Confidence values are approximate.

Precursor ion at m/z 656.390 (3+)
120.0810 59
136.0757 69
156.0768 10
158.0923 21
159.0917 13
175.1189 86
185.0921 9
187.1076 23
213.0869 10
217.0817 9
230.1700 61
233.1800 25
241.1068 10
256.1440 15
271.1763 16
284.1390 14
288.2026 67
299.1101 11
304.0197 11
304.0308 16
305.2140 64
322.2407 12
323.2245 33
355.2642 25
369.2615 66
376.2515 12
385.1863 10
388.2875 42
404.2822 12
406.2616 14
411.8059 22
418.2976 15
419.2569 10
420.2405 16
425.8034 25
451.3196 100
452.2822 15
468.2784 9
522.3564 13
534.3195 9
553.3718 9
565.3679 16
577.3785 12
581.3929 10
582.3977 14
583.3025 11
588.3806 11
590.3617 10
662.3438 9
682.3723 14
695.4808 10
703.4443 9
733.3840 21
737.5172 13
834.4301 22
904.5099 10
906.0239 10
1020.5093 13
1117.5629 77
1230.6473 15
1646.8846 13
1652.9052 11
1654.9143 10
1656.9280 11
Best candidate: [TMTpro]-K[TMTpro]IPWTAASSELR
How sure: 99%
Mods: a TMTpro tag on the N-terminus and a TMTpro tag on K1; Explained intensity: 37%; Bond coverage: 8 of 11; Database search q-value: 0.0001; Measured neutral mass: 1966.148 Da; Order not shown by the fragments: A7-E10
Peak identities: y1+ +R (175.1189) | y2+ +L (288.2026) | y6+ (662.3438) | y7+ +A (733.3840) | y8+ +T (834.4301) | y9+ +W (1020.5093) | y10+ +P (1117.5629) | y11+ +I (1230.6473) | b1+ +[TMTpro]-K[TMTpro] (737.5172) | b1++ (369.2615) | b2++ +I (425.8034) | y1-NH3+ (158.0923) | y2-NH3+ (271.1763) | int(PWT) (385.1863) | Imm-W (159.0917) | intact tag (305.2140)

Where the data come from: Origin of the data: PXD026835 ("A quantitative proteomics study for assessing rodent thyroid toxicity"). Sample origin: Rattus norvegicus. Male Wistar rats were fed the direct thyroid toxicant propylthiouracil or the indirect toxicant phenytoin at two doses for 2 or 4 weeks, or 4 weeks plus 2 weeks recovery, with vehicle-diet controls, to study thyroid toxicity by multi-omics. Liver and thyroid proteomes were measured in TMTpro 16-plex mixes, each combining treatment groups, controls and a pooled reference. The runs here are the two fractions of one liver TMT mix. Sample conditions: strain: Wistar (RjHan:WI), male; material: liver; fraction: 2. The digesting enzyme was trypsin. The spectra come from Q Exactive HF, and fragmentation was by HCD.